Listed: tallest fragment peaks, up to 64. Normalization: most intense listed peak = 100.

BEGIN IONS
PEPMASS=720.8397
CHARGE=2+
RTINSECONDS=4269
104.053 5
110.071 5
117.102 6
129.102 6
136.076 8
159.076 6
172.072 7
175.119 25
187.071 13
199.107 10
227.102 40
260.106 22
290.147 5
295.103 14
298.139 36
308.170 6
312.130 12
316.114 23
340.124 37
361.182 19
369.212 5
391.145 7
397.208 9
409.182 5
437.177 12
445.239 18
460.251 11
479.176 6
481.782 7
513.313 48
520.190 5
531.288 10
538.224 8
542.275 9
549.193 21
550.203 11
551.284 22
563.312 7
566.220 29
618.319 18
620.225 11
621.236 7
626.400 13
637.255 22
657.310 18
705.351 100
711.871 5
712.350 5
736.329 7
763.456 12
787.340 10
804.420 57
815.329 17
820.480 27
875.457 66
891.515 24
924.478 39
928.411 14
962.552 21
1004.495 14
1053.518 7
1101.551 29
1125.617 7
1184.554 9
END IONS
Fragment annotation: 175.119 y1 +R, 290.147 y2 +D, 361.182 y3 +A, 460.251 y4 +V, 531.288 y5 +A, 618.319 y6 +S, 705.351 y7 +S, 804.420 y8 +V, 875.457 y9 +A, 1004.495 y10 +E, 1101.551 y11 +P, 551.284 y11(2+), 340.124 b4, 437.177 b5 +P, 566.220 b6 +E, 637.255 b7 +A, 736.329 b8 +V, 542.275 y11-H2O(2+), 549.193 b6-NH3, 620.225 b7-NH3, 312.130 a4, 409.182 a5, 538.224 a6, 159.076 SA internal, 172.072 GN internal, 187.071 AD internal, 199.107 PE-CO internal, 227.102 PE internal, 298.139 PEA internal, 397.208 PEAV internal
Putative peptide: (-17.03)-QGGNPEAVSSAVADR (0.99)
Mods: cyclisation to pyroglutamate on the N-terminus; Molecular formula: C58H93N19O24; Explained intensity: 60%; Bonds covered: 11 of 14; Neutral mass: 1439.665 Da; Stretches of unproven order: Q1-N4

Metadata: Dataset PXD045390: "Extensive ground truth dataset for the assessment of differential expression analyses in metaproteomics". Protease used: trypsin. The mass spectrometer used was Orbitrap Exploris 480, with HCD as the fragmentation method.